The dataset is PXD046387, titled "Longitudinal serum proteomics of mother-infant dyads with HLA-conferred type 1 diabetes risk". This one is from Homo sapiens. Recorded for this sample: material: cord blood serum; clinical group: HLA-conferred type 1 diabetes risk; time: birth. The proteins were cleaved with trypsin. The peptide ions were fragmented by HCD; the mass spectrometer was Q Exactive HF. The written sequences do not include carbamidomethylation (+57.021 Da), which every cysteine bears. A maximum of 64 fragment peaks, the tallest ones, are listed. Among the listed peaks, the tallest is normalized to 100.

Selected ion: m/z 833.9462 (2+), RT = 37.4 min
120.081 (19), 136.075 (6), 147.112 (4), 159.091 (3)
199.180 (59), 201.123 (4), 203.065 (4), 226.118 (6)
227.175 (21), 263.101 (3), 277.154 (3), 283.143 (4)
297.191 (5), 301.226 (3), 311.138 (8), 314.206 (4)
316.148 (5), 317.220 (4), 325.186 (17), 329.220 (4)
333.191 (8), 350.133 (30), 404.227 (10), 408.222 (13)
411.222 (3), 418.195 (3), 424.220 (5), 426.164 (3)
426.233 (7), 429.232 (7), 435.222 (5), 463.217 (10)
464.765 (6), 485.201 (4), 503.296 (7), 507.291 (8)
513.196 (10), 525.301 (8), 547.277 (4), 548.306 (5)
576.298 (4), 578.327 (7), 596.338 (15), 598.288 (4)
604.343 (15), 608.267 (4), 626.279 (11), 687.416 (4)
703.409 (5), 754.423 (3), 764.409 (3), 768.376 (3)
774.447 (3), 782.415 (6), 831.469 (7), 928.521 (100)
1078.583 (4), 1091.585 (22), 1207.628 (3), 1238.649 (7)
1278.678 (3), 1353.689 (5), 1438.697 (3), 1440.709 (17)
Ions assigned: 147.112 is y1 +K, 333.191 is y2 +W, 404.227 is y3 +A, 503.296 is y4 +V, 604.343 is y5 +T, 703.409 is y6 +V, 774.447 is y7 +A, 831.469 is y8 +G, 928.521 is y9 +P, 464.765 is y9++, 1091.585 is y10 +Y, 1238.649 is y11 +F, 1353.689 is y12 +D, 1440.709 is y13 +S, 227.175 is b2 +LI, 314.206 is b3 +S, 429.232 is b4 +D, 576.298 is b5 +F, 411.222 is b4-H2O, 199.180 is a2, 548.306 is a5, 201.123 is int. IS, 203.065 is int. SD, 226.118 is int. PGA, 263.101 is int. DF, 283.143 is int. FY-CO, 311.138 is int. FY, 316.148 is int. ISD, 325.186 is int. PGAV, 350.133 is int. SDF, 426.164 is int. DFY, 426.233 is int. PGAVT, 463.217 is int. ISDF, 513.196 is int. SDFY, 525.301 is int. PGAVTV, 120.081 is imm. F, 136.075 is imm. Y, 159.091 is imm. W
Shortlist:
#1 LISDFYPGAVTVAWK (confidence 0.99)
PTMs: none
Formula: C81H119N17O21
Precursor error: +0.7 ppm
Matched intensity: 77%
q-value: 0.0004
Neutral mass: 1665.878 Da